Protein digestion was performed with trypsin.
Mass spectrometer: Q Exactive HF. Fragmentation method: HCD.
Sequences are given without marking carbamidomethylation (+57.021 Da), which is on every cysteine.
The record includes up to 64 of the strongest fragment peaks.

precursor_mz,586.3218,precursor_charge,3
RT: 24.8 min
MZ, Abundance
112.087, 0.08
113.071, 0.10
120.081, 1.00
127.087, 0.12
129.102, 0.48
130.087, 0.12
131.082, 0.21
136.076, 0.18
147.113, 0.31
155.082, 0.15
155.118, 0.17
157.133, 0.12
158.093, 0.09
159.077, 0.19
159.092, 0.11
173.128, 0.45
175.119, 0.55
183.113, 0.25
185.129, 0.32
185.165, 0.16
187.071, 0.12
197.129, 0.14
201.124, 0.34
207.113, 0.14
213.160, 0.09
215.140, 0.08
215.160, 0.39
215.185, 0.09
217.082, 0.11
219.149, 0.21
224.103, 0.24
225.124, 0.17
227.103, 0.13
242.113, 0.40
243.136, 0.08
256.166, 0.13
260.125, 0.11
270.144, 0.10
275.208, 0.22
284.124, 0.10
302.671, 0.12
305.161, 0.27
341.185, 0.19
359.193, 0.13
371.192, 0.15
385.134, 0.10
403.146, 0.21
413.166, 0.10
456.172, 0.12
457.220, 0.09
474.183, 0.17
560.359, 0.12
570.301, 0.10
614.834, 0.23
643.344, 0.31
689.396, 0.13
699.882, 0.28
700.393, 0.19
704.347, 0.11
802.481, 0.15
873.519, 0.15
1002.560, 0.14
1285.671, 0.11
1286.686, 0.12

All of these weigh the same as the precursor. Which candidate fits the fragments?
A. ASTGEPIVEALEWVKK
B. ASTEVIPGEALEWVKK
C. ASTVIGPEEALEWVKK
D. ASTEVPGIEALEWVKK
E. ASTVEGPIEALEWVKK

Answer: C
Totals of matched b and y ions: 9 for A, 9 for B, 14 for C, 9 for D and 11 for E.

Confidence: 99%
Assignments:
y(1)+: 147.113
y(2)+: 275.208
y(4)+: 560.359
y(5)+: 689.396
y(6)+: 802.481
y(7)+: 873.519
y(8)+: 1002.560
y(10)++: 614.834
y(11)+: 1285.671
y(11)++: 643.344
y(12)++: 699.882
b(2)+: 159.077
b(3)+: 260.125
b(4)+: 359.193
y(1)-H2O+: 129.102
y(1)-NH3+: 130.087
b(3)-H2O+: 242.113
b(4)-H2O+: 341.185
a(2)+: 131.082
int(GPE): 284.124
int(GPEE): 413.166
immonium W: 159.092